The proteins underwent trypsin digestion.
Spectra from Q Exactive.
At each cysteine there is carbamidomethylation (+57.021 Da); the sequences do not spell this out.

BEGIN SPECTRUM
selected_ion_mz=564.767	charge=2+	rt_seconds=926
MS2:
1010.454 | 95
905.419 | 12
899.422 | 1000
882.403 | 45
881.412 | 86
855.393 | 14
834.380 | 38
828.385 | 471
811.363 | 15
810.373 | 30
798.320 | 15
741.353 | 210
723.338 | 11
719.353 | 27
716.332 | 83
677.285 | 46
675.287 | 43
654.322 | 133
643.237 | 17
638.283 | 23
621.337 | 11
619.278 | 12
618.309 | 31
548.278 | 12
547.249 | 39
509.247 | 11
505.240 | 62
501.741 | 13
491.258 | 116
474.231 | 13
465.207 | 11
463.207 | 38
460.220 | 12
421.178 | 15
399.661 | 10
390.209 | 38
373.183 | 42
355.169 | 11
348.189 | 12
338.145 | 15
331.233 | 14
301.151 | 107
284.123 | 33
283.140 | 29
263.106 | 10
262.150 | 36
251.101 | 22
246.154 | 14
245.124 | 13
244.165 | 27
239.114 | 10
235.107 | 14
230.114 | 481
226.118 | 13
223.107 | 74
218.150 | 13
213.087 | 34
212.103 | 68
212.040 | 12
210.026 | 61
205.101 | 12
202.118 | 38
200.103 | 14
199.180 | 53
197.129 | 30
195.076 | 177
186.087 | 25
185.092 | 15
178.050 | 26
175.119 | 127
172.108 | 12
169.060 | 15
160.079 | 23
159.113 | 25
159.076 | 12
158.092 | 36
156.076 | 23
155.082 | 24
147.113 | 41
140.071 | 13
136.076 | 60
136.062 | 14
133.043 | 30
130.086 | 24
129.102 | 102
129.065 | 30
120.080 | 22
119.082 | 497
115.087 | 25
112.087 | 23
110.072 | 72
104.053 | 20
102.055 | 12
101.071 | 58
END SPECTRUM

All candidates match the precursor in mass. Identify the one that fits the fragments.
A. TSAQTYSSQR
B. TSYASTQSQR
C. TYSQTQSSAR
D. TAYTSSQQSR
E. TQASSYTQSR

Selected: E, TQASSYTQSR. Counting the matched b and y ions gives 3 for A, 2 for B, 3 for C, 3 for D and 11 for E.

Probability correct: 99%
Fragment ions:
m/z 101.07: imm. Q
m/z 112.09: imm. R-NH3
m/z 136.08: imm. Y
m/z 158.09: y1-NH3
m/z 159.08: internal AS
m/z 172.11: internal QA-CO
m/z 175.12: y1
m/z 200.10: internal QA
m/z 202.12: a2
m/z 212.10: b2-H2O
m/z 213.09: b2-NH3
m/z 223.11: internal SY-CO
m/z 230.11: b2
m/z 245.12: y2-NH3
m/z 251.10: internal SY
m/z 262.15: y2
m/z 283.14: b3-H2O
m/z 284.12: b3-NH3
m/z 301.15: b3
m/z 373.18: y3-NH3
m/z 390.21: y3
m/z 474.23: y4-NH3
m/z 491.26: y4
m/z 505.24: y9-H2O 2+
m/z 638.28: b6
m/z 654.32: y5
m/z 723.34: y6-H2O
m/z 741.35: y6
m/z 810.37: y7-H2O
m/z 811.36: y7-NH3
m/z 828.39: y7
m/z 881.41: y8-H2O
m/z 882.40: y8-NH3
m/z 899.42: y8
m/z 1010.45: y9-NH3